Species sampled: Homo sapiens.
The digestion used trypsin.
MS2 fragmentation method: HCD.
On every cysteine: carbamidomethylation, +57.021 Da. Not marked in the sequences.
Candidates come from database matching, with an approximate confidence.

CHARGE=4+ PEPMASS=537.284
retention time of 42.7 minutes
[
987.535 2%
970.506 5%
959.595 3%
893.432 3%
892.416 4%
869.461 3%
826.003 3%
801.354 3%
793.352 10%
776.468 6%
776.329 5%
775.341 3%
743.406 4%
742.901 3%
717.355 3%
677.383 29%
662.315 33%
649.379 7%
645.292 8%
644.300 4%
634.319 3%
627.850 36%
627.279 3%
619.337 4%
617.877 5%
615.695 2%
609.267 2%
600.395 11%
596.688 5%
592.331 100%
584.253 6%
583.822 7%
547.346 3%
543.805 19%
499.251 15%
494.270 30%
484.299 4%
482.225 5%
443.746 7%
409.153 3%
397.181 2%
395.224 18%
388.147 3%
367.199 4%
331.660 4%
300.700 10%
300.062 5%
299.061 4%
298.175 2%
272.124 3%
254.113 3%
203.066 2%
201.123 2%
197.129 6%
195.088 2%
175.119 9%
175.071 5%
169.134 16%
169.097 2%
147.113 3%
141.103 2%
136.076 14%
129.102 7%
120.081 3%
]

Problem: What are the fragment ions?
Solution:
175.119,y1 +R
600.395,y5
300.700,y5^2
443.746,y8^2 +GND
987.535,y9 +T
494.270,y9^2
543.805,y10^2 +V
592.331,y11^2 +P
395.224,y11^3
627.850,y12^2 +A
677.383,y13^2 +V
742.901,y14^2 +M
272.124,b3 +PSS
499.251,b5 +IN
662.315,b6 +Y
793.352,b7 +M
892.416,b8 +V
484.299,y4-17
869.461,y8-17
970.506,y9-17
583.822,y11-17^2
619.337,y12-17^2
254.113,b3-18
367.199,b4-18
482.225,b5-17
644.300,b6-18
645.292,b6-17
775.341,b7-18
776.329,b7-17
634.319,a6
141.103,internal AP-28
169.097,internal AP
169.134,internal PV-28
175.071,internal SS
197.129,internal PV
201.123,internal SI
298.175,internal PVT
388.147,internal TGND
409.153,internal NYM
136.076,immonium Y
743.406,y14^2+i

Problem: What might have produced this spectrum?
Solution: PSSINYMVAPVTGNDVGIRR (firm, 99%)

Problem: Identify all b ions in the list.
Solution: b3, b5, b6, b7 and b8.

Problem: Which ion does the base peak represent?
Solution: Ion y11^2 is the peak at m/z 592.331: the last 11 residues (PVTGNDVGIRR), charge 2+.